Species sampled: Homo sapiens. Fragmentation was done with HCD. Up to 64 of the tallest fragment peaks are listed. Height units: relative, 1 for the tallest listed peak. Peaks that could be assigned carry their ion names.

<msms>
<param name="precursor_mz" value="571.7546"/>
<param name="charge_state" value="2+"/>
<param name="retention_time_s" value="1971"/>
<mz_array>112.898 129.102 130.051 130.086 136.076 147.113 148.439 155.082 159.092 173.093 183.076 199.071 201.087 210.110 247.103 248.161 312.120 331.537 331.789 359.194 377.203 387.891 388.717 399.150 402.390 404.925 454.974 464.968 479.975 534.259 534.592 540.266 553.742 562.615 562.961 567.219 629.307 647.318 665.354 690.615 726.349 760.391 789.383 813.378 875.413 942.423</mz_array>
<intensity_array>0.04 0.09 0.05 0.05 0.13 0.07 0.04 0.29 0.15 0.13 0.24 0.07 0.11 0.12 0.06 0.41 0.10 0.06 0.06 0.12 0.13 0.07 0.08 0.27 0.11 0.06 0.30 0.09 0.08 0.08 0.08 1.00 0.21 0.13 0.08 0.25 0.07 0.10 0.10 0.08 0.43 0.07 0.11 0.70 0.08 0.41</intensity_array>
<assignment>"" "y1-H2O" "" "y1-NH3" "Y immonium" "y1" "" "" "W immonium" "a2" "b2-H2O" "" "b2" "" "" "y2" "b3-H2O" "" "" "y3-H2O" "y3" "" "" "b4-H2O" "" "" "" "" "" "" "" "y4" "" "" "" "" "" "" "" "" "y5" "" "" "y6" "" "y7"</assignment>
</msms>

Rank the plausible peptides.
EAESWYQ(deam)TK
Certainty: 0.99
Lower-ranked matches: none found